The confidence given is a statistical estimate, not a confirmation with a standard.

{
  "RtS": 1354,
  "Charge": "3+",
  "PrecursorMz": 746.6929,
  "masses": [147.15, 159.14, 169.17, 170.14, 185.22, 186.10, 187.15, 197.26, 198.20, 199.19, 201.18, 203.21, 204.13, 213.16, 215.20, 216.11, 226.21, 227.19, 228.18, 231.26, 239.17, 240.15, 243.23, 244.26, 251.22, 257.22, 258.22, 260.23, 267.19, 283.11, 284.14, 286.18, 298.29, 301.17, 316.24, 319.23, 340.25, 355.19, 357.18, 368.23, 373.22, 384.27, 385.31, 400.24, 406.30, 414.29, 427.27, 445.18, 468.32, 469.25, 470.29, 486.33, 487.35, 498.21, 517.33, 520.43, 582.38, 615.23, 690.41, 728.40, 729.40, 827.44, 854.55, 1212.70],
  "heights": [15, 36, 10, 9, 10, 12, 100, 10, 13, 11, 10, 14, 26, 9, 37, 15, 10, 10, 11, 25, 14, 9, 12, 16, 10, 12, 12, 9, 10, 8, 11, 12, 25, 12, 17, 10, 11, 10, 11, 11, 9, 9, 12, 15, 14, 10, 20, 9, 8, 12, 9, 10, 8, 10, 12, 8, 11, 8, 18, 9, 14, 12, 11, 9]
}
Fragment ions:
147.15	y1
187.15	a2
204.13	y2
215.20	b2
260.23	y5^2
301.17	y3-H2O
316.24	b3
319.23	y3
406.30	y4
414.29	y8^2
427.27	b4-H2O
445.18	b4
690.41	y7
827.44	y8
1212.70	y12
Candidates:
#1 DVTELTTHEINTGHGNLSDGK (confidence 0.99)
Mods: none; Chemical formula: C92H148N28O37; Matched intensity: 35%; Source protein: Centrosome-associated zinc finger protein CP190 (LOC102654083, A0A7M7MQG6); Position in protein: 549-569; Organism: Apis mellifera; Measured neutral mass: 2237.057 Da

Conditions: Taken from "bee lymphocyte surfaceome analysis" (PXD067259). The sample was obtained from Apis mellifera. Recorded for this sample: material: hemocytes; extract: cell-surface tryptic shaving peptides. Enzyme used for proteolysis: trypsin. Fragment spectra were generated by HCD and measured on Orbitrap Exploris 240. The fragment scans are low resolution (about ±0.5 m/z).